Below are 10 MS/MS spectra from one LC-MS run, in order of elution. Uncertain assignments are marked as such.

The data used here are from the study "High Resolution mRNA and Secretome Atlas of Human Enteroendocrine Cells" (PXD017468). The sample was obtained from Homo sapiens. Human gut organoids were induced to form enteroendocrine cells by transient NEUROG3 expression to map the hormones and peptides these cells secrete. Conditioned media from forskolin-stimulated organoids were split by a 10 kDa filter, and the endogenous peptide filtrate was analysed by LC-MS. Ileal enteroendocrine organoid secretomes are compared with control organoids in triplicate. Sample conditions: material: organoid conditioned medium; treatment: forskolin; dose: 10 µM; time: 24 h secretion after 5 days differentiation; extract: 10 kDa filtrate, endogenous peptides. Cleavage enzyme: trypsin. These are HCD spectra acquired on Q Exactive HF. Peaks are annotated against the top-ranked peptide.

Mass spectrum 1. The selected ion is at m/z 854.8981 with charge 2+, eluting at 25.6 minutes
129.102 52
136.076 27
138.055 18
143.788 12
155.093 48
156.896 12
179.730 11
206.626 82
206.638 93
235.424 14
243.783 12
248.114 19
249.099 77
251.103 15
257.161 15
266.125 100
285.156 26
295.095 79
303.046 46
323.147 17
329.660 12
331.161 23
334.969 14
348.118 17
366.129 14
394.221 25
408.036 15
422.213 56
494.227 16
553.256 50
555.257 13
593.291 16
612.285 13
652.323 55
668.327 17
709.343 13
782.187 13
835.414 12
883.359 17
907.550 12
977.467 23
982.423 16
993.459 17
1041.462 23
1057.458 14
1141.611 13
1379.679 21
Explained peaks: y6 668.327 | y10 1057.458 | b2 266.125 | b3 323.147 | b4 422.213 | b5 553.256 | b6 652.323 | b7 709.343 | b10 1041.462 | y9-H2O 982.423 | y10-CH4SO 993.459 | b2-H2O 248.114 | b2-NH3 249.099 | b10-CH4SO 977.467 | a4 394.221 | internal QGV 285.156 | internal KDS 331.161 | internal DSY-H2O 348.118 | internal DSY 366.129 | internal KDSY 494.227 | Imm-Y 136.076
Proposed sequence: HQGVMVGM(ox)GQKDSYVG
Match probability: 0.90

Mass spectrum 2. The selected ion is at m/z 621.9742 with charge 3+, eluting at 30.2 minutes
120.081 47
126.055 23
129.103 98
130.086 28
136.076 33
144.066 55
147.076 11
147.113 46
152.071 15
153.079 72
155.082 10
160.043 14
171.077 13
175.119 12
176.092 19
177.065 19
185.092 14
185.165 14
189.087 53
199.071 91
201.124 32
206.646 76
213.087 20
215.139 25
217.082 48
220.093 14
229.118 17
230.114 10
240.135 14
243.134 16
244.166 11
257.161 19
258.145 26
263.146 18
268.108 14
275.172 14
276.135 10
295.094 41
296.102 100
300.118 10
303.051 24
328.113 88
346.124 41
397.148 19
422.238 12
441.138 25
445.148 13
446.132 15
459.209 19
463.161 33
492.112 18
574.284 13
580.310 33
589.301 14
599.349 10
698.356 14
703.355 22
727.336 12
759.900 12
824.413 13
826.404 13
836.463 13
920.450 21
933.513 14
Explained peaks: y1 147.113 | y2 275.172 | y3 422.238 | y5 580.310 | y9 920.450 | y11^2 589.301 | y13^2 703.355 | y14^2 759.900 | y15^2 824.413 | b2 217.082 | b3 346.124 | b4 459.209 | y1-H2O 129.103 | y1-NH3 130.086 | y2-H2O 257.161 | y2-NH3 258.145 | b2-H2O 199.071 | b3-H2O 328.113 | a2 189.087 | Imm-F 120.081
Proposed sequence: DTELVETRPAGDGTFQK
Match probability: 0.99

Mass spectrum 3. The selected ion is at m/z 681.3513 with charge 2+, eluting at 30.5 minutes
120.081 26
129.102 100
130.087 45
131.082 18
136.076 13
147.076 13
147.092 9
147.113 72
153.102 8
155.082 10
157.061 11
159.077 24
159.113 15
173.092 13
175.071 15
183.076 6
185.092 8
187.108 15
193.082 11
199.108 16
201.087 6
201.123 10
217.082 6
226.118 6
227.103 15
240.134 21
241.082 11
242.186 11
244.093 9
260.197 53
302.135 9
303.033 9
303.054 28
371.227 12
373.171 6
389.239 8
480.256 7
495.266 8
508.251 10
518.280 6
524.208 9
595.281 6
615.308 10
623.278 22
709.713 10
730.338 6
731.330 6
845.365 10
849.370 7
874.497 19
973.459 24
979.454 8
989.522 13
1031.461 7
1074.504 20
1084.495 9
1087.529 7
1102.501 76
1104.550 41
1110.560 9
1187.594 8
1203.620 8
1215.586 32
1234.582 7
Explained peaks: y1 147.113 | y2 260.197 | y3 389.239 | y4 518.280 | y7 874.497 | y8 989.522 | y8^2 495.266 | y9 1104.550 | y10 1203.620 | b2 159.077 | b4 373.171 | b7 731.330 | b9 973.459 | b10 1102.501 | b11 1215.586 | y1-H2O 129.102 | y1-NH3 130.087 | y2-H2O 242.186 | y3-H2O 371.227 | y9-NH3 1087.529 | b3-H2O 240.134 | b10-H2O 1084.495 | a2 131.082 | a10 1074.504 | a11 1187.594 | internal SV-CO 159.113 | internal SV 187.108 | internal SVD 302.135
Proposed sequence: ASVDDSRLEELK
Match probability: 0.99
From protein: Ubiquitin-like modifier-activating enzyme 1 (UBA1, P22314)

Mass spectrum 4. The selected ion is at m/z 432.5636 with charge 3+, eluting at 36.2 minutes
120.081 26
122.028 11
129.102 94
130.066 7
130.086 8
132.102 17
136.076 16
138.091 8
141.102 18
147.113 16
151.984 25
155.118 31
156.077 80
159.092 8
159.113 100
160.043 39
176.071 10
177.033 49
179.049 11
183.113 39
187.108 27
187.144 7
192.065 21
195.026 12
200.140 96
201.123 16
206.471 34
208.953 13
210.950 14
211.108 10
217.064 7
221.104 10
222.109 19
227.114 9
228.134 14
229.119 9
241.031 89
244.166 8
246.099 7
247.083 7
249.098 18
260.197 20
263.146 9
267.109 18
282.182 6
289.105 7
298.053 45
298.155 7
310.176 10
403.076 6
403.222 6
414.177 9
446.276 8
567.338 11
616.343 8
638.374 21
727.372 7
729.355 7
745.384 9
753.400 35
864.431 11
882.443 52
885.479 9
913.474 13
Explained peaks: y1 156.077 | y2 227.114 | y5 567.338 | y6 638.374 | y7 753.400 | y8 882.443 | b2 228.134 | y8-H2O 864.431 | b2-NH3 211.108 | a2 200.140
Proposed sequence: NLSVEDAARLAH
Match probability: 0.99
From protein: Catalase (CAT, P00432)

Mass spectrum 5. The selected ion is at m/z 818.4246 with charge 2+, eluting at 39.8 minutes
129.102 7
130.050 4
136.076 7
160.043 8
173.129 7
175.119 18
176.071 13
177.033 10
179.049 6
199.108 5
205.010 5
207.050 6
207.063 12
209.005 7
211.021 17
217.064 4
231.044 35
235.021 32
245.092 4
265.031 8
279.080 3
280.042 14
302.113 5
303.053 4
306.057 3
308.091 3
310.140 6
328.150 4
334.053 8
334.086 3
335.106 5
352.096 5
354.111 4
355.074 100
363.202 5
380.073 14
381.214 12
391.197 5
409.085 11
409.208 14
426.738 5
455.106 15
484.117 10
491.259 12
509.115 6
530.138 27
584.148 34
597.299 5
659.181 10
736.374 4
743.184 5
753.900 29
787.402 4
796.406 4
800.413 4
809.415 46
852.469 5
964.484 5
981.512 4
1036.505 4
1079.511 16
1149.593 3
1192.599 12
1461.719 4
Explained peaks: y1 175.119 | y5 597.299 | y7 852.469 | y7^2 426.738 | y8 981.512 | y8^2 491.259 | y13^2 753.900 | b3 328.150 | b13 1461.719 | y6-NH3 736.374 | y8-NH3 964.484 | y9-NH3 1079.511 | y10-NH3 1192.599 | b3-H2O 310.140 | b4-H2O 409.208 | a2 199.108 | precursor-H2O^2 809.415 | Imm-Y 136.076
Proposed sequence: EPTVIDEVRTGTYR
Match probability: 0.90

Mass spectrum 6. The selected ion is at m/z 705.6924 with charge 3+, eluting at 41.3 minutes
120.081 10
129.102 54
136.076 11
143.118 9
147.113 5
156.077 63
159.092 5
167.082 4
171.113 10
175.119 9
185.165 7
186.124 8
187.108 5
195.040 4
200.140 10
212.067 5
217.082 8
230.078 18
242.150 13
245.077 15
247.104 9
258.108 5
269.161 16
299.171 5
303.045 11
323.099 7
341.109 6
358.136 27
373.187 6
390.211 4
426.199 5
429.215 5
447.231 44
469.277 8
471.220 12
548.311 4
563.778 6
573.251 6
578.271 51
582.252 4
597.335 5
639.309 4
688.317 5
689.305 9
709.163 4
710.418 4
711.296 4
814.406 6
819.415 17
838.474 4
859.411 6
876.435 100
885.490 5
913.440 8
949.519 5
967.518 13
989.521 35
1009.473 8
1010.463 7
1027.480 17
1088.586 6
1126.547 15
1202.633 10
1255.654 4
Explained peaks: y1 175.119 | y3 390.211 | y4 447.231 | y5 578.271 | y7 819.415 | y8 876.435 | y9 989.521 | y10 1088.586 | y11 1202.633 | b2 230.078 | b3 358.136 | b4 471.220 | b8 913.440 | b9 1027.480 | b10 1126.547 | b10^2 563.778 | y3-NH3 373.187 | y6-H2O 688.317 | y6-NH3 689.305 | y8-NH3 859.411 | b2-H2O 212.067 | b3-NH3 341.109 | b5-NH3 582.252 | b6-NH3 711.296 | b9-H2O 1009.473 | b9-NH3 1010.463 | internal IG-CO 143.118 | internal IG 171.113 | internal GK 186.124 | internal QL 242.150 | internal QE 258.108 | internal GLQ 299.171
Proposed sequence: DNQLQEGKNVIGLQMGTNR
Match probability: 0.99
From protein: Transgelin-2 (TAGLN2, P37802)

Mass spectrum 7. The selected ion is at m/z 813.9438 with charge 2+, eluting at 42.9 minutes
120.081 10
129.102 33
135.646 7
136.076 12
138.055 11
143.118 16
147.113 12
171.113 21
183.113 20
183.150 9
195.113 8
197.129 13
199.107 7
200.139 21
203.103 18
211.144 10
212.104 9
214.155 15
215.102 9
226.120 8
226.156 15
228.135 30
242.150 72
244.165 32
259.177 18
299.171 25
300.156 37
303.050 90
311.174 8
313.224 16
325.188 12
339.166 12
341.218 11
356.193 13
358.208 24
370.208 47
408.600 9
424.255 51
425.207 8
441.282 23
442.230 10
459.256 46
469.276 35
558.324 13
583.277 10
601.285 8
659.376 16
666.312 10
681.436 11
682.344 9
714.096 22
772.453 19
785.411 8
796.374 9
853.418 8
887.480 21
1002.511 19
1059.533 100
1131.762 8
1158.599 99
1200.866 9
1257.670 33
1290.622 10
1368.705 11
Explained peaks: y1 147.113 | y2 244.165 | y3 358.208 | y4 459.256 | y5 558.324 | y6 659.376 | y7 772.453 | y8 887.480 | y9 1002.511 | y10 1059.533 | y11 1158.599 | y12 1257.670 | b3 242.150 | b4 370.208 | b5 469.276 | y1-H2O 129.102 | y2-H2O 226.156 | y4-NH3 442.230 | y13-NH3 1368.705 | a3 214.155 | a5 441.282 | internal GI-CO 143.118 | internal GI 171.113 | internal QV-CO 200.139 | internal NP 212.104 | internal QV 228.135 | internal GIQ 299.171 | internal IQV 341.218
Proposed sequence: AGIQVVGDDLTVTNPK
Match probability: 0.99
From protein: Alpha-enolase (ENO1, P06733)

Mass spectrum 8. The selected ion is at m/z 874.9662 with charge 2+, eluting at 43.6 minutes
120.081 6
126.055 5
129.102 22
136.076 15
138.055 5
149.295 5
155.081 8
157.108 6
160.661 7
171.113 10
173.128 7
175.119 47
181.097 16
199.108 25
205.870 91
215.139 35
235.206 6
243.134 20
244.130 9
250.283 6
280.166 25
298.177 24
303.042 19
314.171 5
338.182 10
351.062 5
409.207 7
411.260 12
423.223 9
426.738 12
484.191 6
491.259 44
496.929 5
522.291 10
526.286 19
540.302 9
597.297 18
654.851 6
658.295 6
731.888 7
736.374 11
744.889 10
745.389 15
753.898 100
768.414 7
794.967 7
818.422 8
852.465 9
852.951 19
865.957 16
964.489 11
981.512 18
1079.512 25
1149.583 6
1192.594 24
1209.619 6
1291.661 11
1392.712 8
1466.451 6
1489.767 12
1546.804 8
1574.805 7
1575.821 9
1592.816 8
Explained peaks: y1 175.119 | y2 338.182 | y5 597.297 | y7 852.465 | y7^2 426.738 | y8 981.512 | y8^2 491.259 | y10 1209.619 | y11^2 654.851 | y13^2 753.898 | y14^2 818.422 | b2 243.134 | b5 540.302 | b7 768.414 | b14 1574.805 | y1-H2O 157.108 | y6-NH3 736.374 | y8-NH3 964.489 | y9-NH3 1079.512 | y10-NH3 1192.594 | y11-NH3 1291.661 | y12-NH3 1392.712 | y13-NH3 1489.767 | y13-H2O^2 744.889 | y13-NH3^2 745.389 | b4-H2O 423.223 | b5-H2O 522.291 | a2 215.139 | a14 1546.804 | precursor-H2O^2 865.957 | internal PT-CO 171.113 | internal PT-H2O 181.097 | internal PT 199.108 | internal PTV-H2O 280.166 | internal PTV 298.177 | internal PTVI 411.260 | internal PTVID 526.286 | Imm-Y 136.076 | b14 iso1 1575.821
Proposed sequence: LEPTVIDEVRTGTYR
Match probability: 0.99

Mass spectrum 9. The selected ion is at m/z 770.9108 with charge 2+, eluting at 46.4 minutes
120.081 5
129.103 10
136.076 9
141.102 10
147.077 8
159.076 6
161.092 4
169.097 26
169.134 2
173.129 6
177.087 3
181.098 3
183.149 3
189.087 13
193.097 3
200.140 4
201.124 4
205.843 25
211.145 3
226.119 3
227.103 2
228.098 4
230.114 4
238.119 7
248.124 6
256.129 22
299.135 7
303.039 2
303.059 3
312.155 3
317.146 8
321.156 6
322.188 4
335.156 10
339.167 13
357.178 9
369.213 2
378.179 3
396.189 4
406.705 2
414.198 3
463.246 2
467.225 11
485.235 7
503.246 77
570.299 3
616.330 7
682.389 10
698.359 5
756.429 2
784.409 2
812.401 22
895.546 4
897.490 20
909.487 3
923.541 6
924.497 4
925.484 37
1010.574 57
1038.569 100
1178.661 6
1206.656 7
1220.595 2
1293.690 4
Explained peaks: y2 147.077 | y3 248.124 | y4 335.156 | y6 503.246 | y7 616.330 | b6 570.299 | b7 698.359 | b8 812.401 | b8^2 406.705 | b9 925.484 | b9^2 463.246 | b10 1038.569 | b12 1206.656 | b13 1293.690 | y3-H2O 230.114 | y4-H2O 317.146 | y6-H2O 485.235 | a8 784.409 | a9 897.490 | a10 1010.574 | a12 1178.661 | internal PA-CO 141.102 | internal AS 159.076 | internal ST-CO 161.092 | internal PA 169.097 | internal IP-CO 183.149 | internal ST 189.087 | internal IP 211.145 | internal PAS-H2O 238.119 | internal PAS 256.129 | internal PAST 357.178 | internal IPAS 369.213 | internal PASTG 414.198
Proposed sequence: DGRGALQNIIPASTGA
Match probability: 0.99
From protein: Glyceraldehyde-3-phosphate dehydrogenase (GAPDH, P04406)

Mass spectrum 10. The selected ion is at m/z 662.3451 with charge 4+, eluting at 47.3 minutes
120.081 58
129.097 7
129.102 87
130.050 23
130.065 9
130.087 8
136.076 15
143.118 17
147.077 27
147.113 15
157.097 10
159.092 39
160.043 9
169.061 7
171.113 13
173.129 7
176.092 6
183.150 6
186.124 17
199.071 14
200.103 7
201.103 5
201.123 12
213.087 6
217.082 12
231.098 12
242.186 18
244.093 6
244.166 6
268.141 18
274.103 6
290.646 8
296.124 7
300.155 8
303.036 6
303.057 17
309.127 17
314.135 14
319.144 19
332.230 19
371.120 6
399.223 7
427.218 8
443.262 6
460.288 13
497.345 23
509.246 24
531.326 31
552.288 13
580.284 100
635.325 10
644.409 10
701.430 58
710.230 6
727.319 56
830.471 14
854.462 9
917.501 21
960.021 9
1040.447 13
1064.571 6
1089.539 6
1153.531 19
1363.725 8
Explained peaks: y1 147.113 | y3 332.230 | y4 460.288 | y5 531.326 | y6 644.409 | y7 701.430 | y8 830.471 | y9 917.501 | y10 1064.571 | y13 1363.725 | y1-H2O 129.102 | y1-NH3 130.087 | y4-NH3 443.262 | b2-H2O 268.141 | b5-H2O 509.246 | b6-H2O 580.284 | b6-H2O^2 290.646 | internal SEG 274.103 | internal PSE-H2O 296.124 | internal GLE 300.155 | internal PSE 314.135 | internal PSEI 427.218 | Imm-F 120.081
Proposed sequence: Q(deam)RPSGAMPSEIKGLEFSEGLAQGKK
Match probability: 0.80
Lower-ranked matches: QRPSGAMPSEIKGLEFSEGLAQGKK at M+1, probability 0.05
Either deamidation, or the instrument picked a heavier isotope.
From protein: Noggin (NOG, Q13253)